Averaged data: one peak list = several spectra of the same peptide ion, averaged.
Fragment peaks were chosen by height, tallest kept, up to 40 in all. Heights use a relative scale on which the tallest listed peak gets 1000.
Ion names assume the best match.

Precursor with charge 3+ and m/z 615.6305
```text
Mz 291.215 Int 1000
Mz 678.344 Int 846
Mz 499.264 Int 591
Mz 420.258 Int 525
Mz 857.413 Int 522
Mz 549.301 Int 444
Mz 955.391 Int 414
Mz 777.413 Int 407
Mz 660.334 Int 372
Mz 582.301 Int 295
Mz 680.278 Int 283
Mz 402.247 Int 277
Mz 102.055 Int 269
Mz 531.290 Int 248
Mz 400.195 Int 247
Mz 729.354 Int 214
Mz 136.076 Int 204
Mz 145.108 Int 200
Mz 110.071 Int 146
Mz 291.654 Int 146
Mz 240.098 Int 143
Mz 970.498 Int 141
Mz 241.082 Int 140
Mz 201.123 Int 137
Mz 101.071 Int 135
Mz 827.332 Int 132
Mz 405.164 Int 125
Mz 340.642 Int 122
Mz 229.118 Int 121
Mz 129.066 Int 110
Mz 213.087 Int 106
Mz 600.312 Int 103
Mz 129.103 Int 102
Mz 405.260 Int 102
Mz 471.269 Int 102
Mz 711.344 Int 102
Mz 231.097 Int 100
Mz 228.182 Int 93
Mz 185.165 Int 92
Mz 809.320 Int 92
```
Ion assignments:
291.215 → y1 +K[iTRAQ4plex]
420.258 → y2 +E
549.301 → y3 +E
678.344 → y4 +E
777.413 → y5 +V
827.332 → b6
955.391 → b7 +Q
402.247 → y2-H2O
531.290 → y3-H2O
660.334 → y4-H2O
400.195 → b3-H3PO4
499.264 → b4-H3PO4
600.312 → b5-H3PO4
680.278 → b5-H2O
729.354 → b6-H3PO4
809.320 → b6-H2O
857.413 → b7-H3PO4
970.498 → b8-H3PO4
201.123 → int(VT)
213.087 → int(TE-H2O)
229.118 → int(VE)
231.097 → int(TE)
101.071 → imm Q
102.055 → imm E
145.108 → tag ion
Peptide call: [iTRAQ4plex]-EGS[Phospho]VTEQLVEEEK[iTRAQ4plex], very high, 98%
Mods: an iTRAQ 4-plex tag on the N-terminus, phosphorylation on S3 and an iTRAQ 4-plex tag on K13; Calculated monoisotopic mass: 1843.8696 Da; Cleavages seen: 7 of 12; Order taken from the database: E1-E6

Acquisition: Sample origin: Plasmodium falciparum. The fragmentation method was HCD.